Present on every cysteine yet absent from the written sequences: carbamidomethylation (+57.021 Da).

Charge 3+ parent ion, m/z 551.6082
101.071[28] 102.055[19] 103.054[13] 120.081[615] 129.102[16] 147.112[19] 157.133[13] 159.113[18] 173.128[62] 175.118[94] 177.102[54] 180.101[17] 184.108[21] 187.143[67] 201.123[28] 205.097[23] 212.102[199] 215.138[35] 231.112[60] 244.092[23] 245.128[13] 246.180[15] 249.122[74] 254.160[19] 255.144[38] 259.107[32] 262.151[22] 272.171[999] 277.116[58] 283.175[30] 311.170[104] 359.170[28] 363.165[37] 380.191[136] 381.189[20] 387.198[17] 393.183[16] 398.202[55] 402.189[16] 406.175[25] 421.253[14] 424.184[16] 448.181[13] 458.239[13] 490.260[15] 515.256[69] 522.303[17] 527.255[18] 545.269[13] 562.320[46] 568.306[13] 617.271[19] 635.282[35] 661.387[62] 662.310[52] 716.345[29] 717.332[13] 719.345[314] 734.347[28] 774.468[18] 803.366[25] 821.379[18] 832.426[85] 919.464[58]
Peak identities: 101.071 immonium Q, 102.055 a1, 120.081 immonium F, 173.128 int SI-CO, 175.118 y1, 177.102 int GF-CO, 184.108 int PN-CO, 201.123 int SI, 205.097 int GF, 212.102 int PN, 244.092 int QD, 245.128 int FP, 249.122 a2, 254.160 y2-H2O, 255.144 y2-NH3, 259.107 b2-H2O, 272.171 y2, 277.116 b2, 311.170 int PNV, 359.170 int FPN, 387.198 y3, 398.202 int PNVS, 406.175 b3-H2O, 424.184 b3, 448.181 int GFQD, 458.239 int FPNV, 515.256 y4, 568.306 int PNVSIG, 617.271 b5-H2O, 635.282 b5, 716.345 b6-H2O, 719.345 y6, 734.347 b6, 803.366 b7-H2O, 821.379 b7, 832.426 y7, 919.464 y8
Proposed sequence: EFFPNVSIGFQDPR (confidence 99%)
Modified residues: none; Formula: C77H109N19O22; Calculated monoisotopic mass: 1651.7995 Da; Error: +2.0 ppm; Matched intensity: 80%; Cleavages seen: 10 of 13; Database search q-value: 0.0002; Observed mass: 1651.803 Da; Order taken from the database: E1-F2, P4-N5, G9-F10

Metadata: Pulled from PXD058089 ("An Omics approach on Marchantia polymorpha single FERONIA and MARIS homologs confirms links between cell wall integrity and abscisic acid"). Material from Marchantia polymorpha was analysed. Recorded for this sample: run type: fraction series; material: thallus with rhizoids; pooled conditions: Tak-1, Tak-2, Mpfer-1, Mpmri-1; extract: strong cation exchange fractionation; fraction: SCX fraction 7. Enzyme: trypsin. Recorded with HCD fragmentation (instrument: Q Exactive Plus).